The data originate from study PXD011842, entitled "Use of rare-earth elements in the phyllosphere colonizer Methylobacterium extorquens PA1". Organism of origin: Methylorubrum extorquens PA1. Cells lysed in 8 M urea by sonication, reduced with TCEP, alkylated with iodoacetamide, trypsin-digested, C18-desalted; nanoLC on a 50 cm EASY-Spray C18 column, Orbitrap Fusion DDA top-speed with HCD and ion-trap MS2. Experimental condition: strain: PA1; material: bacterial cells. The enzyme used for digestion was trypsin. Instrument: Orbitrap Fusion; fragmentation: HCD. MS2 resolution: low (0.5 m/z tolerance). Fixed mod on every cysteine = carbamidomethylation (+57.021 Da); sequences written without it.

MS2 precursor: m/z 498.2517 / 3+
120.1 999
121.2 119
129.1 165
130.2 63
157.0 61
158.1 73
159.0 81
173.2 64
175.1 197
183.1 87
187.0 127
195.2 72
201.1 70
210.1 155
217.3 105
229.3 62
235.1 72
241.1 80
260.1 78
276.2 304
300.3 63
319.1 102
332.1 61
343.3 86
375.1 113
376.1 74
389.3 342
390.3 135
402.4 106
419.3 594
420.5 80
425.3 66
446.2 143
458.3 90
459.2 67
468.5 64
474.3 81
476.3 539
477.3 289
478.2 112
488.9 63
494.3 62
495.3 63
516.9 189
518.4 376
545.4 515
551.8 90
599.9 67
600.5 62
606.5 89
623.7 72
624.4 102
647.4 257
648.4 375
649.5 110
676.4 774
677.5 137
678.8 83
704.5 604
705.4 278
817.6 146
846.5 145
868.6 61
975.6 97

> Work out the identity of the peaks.
y1: 175.1
y3: 419.3
y4: 518.4
y5: 647.4
y6: 704.5
y7: 817.6
b3: 343.3
b4: 474.3
b5: 545.4
b6: 676.4
b8: 846.5
b9: 975.6
y1-NH3: 158.1
F immonium: 120.1
y3 iso1: 420.5
b6 iso1: 677.5
y6 iso1: 705.4

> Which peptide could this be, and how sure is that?
  RGEMAMLGEVPFR, probability 99%

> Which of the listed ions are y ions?
y1, y3, y4, y5, y6 and y7.

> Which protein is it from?
Amylo-alpha-1,6-glucosidase (KEC54_09320, A0AAX3WLM8), residues 407 to 419 (shared; other genes: 2).